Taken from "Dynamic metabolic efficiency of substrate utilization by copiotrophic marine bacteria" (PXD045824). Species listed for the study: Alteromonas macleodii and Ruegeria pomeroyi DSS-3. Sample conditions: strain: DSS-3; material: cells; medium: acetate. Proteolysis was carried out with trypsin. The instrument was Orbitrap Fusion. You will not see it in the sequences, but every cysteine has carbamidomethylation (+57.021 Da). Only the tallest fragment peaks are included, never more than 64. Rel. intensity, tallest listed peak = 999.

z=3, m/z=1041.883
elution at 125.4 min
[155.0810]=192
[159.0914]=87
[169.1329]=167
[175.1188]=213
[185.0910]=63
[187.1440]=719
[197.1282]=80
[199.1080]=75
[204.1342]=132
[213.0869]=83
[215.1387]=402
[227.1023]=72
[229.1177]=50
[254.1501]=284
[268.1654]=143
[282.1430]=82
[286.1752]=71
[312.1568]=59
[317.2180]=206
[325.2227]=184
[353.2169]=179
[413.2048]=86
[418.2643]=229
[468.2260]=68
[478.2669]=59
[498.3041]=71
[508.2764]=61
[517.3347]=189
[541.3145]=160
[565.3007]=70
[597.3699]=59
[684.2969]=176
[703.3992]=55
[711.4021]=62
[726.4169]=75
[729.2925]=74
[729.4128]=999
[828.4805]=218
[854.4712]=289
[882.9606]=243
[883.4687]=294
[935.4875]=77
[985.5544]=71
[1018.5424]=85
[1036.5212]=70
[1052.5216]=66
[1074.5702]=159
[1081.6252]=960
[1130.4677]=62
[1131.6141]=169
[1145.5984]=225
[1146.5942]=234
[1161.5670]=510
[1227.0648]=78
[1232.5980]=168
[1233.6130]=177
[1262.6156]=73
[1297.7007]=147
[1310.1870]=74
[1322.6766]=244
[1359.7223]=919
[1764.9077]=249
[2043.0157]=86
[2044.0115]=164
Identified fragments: y2 at 204.1342, y3 at 317.2180, y4 at 418.2643, y5 at 517.3347, y7 at 729.4128, y8 at 828.4805, y11 at 1081.6252, y11^2+ at 541.3145, y13 at 1297.7007, y17 at 1764.9077, y17^2+ at 882.9606, b2 at 215.1387, b3 at 286.1752, b11 at 1131.6141, b13 at 1359.7223, b19 at 2043.0157, y7-H2O at 711.4021, b2-H2O at 197.1282, b3-H2O at 268.1654, a2 at 187.1440, int. PG at 155.0810, int. PS at 185.0910, int. EP-CO at 199.1080, int. DP at 213.0869, int. EP at 227.1023, int. EV at 229.1177, int. PGV at 254.1501, int. PPS at 282.1430, int. VPD at 312.1568, int. PGVV at 353.2169, int. PDVT at 413.2048, int. PPSW at 468.2260, int. EVLR at 498.3041, int. PGVVPD at 565.3007, int. PPSWSE at 684.2969, immonium W at 159.0914, y17^2+ isotope at 883.4687, b19 isotope at 2044.0115
Putative IDs:
#1 TLAGYGAEVLRIDPPSWSEPGVVPDVTLGK (0.90)
PTMs: none | Molecular formula: C142H223N35O44 | Bond coverage: 12 of 29